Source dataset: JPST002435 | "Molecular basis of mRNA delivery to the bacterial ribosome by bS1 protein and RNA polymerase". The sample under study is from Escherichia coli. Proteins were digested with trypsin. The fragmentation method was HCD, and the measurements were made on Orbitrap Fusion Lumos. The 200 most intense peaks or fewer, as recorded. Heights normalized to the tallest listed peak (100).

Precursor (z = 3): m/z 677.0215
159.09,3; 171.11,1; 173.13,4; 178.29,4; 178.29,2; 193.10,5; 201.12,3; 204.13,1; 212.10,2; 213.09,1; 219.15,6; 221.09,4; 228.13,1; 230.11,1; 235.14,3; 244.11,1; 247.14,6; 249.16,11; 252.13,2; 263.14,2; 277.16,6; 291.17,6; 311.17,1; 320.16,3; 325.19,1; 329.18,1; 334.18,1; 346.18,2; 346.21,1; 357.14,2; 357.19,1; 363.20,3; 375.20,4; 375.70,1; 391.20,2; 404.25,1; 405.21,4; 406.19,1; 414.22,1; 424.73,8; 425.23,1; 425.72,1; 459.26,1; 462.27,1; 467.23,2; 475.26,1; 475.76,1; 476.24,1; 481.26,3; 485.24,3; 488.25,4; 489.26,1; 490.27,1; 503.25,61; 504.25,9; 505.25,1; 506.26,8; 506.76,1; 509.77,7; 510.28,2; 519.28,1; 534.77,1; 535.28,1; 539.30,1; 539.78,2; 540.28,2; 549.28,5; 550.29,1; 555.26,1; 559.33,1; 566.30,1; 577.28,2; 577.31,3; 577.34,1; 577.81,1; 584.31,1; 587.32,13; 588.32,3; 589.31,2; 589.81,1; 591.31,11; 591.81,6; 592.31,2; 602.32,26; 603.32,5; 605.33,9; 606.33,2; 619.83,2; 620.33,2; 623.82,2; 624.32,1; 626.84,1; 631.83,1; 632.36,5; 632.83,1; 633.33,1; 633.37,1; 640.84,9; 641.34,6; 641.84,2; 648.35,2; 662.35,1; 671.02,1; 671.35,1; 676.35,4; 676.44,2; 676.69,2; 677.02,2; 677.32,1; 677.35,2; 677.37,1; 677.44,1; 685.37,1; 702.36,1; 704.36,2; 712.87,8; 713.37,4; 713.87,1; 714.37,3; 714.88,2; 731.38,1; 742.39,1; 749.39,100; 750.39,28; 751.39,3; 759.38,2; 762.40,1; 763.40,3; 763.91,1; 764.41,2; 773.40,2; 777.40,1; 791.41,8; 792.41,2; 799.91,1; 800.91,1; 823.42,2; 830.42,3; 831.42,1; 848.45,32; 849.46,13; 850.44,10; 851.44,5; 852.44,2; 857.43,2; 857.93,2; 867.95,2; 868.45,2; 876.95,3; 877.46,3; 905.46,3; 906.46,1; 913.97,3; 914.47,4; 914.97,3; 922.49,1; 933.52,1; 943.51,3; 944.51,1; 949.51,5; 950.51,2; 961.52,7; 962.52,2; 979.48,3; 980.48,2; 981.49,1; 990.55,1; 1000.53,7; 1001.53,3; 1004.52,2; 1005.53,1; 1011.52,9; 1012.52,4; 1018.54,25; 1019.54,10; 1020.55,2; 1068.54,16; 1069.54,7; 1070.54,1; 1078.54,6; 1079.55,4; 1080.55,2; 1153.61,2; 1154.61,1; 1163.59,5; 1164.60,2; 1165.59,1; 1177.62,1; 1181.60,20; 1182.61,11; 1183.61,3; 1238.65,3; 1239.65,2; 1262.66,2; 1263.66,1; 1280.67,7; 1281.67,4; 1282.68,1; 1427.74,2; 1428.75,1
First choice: YIQTVWGLGYVFVPDGSK
Confidence: confident
Modified residues: none; Error: +3.4 ppm; Cleavages seen: 13 of 17; Order not fixed by the main ion series: Y1-I2, G7-L8, G16-K18
Annotated peaks: 159.09 imm. W, 171.11 internal GL, 173.13 internal TV-CO, 193.10 internal GY-CO, 201.12 internal TV, 212.10 internal QT-H2O, 213.09 internal PD, 219.15 internal VF-CO, 221.09 internal GY, 228.13 internal GLG, 230.11 internal QT, 235.14 internal YV-CO, 244.11 internal WG, 247.14 internal VF, 249.16 a2, 252.13 y5^2+, 263.14 internal YV, 277.16 b2, 291.17 y3, 311.17 internal QTV-H2O, 320.16 internal GYV, 329.18 internal QTV, 334.18 internal LGY, 346.21 internal VFV, 357.14 internal PDGS, 357.19 internal WGL, 375.20 y7^2+, 375.70 y7^2+ 13C, 391.20 internal GLGY, 405.21 b3, 406.19 y4, 414.22 internal WGLG, 424.73 y8^2+, 425.23 y8^2+ 13C, 467.23 internal GYVF, 485.24 y5-H2O, 488.25 b4-H2O, 489.26 b4-H2O 13C, 503.25 y5, 504.25 y5 13C, 505.25 y5 13C2, 506.26 b4, 534.77 y10^2+, 535.28 y10^2+ 13C, 577.34 a5, 584.31 y6-H2O, 587.32 b5-H2O, 588.32 b5-H2O 13C, 602.32 y6, 603.32 y6 13C, 605.33 b5, 606.33 b5 13C, 619.83 y12^2+, 620.33 y12^2+ 13C, 671.02 precursor-H2O^3+, 671.35 precursor-H2O^3+ 13C, 677.02 precursor^3+, 677.35 precursor^3+ 13C, 704.36 y13-NH3^2+, 712.87 y13^2+, 713.37 y13^2+ 13C, 713.87 y13^2+ 13C2, 731.38 y7-H2O, 749.39 y7, 750.39 y7 13C, 751.39 y7 13C2, 762.40 y14^2+, 773.40 b6-H2O, 791.41 b6, 792.41 b6 13C, 830.42 b7-H2O, 831.42 b7-H2O 13C, 848.45 y8, 849.46 y8 13C, 867.95 y16-H2O^2+, 868.45 y16-H2O^2+ 13C, 876.95 y16^2+, 877.46 y16^2+ 13C, 933.52 a8, 943.51 b8-H2O, 944.51 b8-H2O 13C, 961.52 b8, 962.52 b8 13C, 990.55 a9, 1000.53 b9-H2O, 1001.53 b9-H2O 13C, 1011.52 y9, 1012.52 y9 13C, 1018.54 b9, 1019.54 b9 13C, 1020.55 b9 13C2, 1068.54 y10, 1069.54 y10 13C, 1070.54 y10 13C2, 1153.61 a10, 1154.61 a10 13C, 1163.59 b10-H2O, 1164.60 b10-H2O 13C, 1181.60 b10, 1182.61 b10 13C, 1183.61 b10 13C2, 1238.65 y12, 1239.65 y12 13C, 1262.66 b11-H2O, 1263.66 b11-H2O 13C, 1280.67 b11, 1281.67 b11 13C, 1282.68 b11 13C2, 1427.74 b12, 1428.75 b12 13C